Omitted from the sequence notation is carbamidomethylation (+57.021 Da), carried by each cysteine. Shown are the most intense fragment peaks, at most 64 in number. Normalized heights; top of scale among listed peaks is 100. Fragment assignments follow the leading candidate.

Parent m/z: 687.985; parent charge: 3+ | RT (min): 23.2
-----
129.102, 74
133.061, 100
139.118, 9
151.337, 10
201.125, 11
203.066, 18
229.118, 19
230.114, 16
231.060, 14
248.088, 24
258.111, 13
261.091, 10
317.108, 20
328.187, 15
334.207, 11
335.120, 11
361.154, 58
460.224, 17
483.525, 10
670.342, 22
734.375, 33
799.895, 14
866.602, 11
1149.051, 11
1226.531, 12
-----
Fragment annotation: 133.061: y1+ +N, 248.088: y2+ +D, 335.120: y3+ +S, 670.342: b12++, 734.375: b13++ +Q, 799.895: b14++ +M, 231.060: y2-NH3+, 317.108: y3-H2O+, 203.066: int(SD), 230.114: int(EQ-CO), 258.111: int(EQ), 261.091: int(ME)
Peptide: KIALESEGRPEEQMESDN
Conf.: 90%
Cleavages seen: 6 of 17
Protein match: Sequestosome-1 (SQSTM1, Q13501)
Position in protein: 313-330
Cleavage: one end was not made by the enzyme
Order taken from the database: K1-E12

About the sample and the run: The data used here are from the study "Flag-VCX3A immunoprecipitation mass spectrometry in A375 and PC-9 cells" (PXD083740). The material is from Homo sapiens. Sample conditions: material: nuclear extract; genotype: doxycycline-inducible 3xFlag-VCX3A; extract: anti-Flag immunoprecipitate. Digestion was done with trypsin. Note that the data were acquired on Q Exactive HF with HCD fragmentation.